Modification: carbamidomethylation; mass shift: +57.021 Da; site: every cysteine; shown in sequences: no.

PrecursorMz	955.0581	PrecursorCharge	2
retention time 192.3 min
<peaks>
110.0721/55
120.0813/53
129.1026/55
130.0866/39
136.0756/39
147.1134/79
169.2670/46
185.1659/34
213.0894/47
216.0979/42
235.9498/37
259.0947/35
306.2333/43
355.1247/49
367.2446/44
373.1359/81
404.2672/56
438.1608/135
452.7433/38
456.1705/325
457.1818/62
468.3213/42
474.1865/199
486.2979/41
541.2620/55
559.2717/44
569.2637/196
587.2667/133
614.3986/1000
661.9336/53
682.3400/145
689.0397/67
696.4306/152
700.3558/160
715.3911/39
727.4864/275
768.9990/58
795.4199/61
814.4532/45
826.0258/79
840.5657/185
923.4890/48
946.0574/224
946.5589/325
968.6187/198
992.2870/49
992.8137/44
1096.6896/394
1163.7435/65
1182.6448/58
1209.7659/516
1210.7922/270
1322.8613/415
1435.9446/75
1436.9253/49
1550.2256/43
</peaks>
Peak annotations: 129.10 (y(1)-18), 130.09 (y(1)-17), 147.11 (y(1)), 216.10 (internal NT), 259.09 (b(2)), 355.12 (b(3)-18), 367.24 (internal PLR), 373.14 (b(3)), 404.27 (y(3)), 456.17 (b(4)-18), 468.32 (internal IILQ), 474.19 (b(4)), 559.27 (a(5)), 569.26 (b(5)-18), 587.27 (b(5)), 614.40 (y(5)), 661.93 (y(11)^2+), 682.34 (b(6)-18), 700.36 (b(6)), 727.49 (y(6)), 769.00 (y(13)^2+), 795.42 (b(7)-18), 826.03 (y(14)^2+), 840.57 (y(7)), 923.49 (b(8)-18), 946.06 (prec-18^2+), 946.56 (prec-17^2+), 968.62 (y(8)), 1096.69 (y(9)), 1182.64 (b(10)), 1209.77 (y(10)), 1322.86 (y(11)), 1435.94 (y(12))
Best match: EENTIILQQLLPLRTK
Confidence: very strong
Modifications: none | Elemental formula: C85H149N23O26 | Monoisotopic mass: 1908.1044 Da | Explained intensity: 79% | From protein: Neurolysin, mitochondrial (NLN, Q9BYT8) | Location: 274-289 | Measured neutral mass: 1908.102 Da

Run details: Sample species: Homo sapiens. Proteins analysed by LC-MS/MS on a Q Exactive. The sample: method: Q Exactive, LC-MS/MS. Peptides were produced with trypsin as the protease. Which fragmentation method? HCD.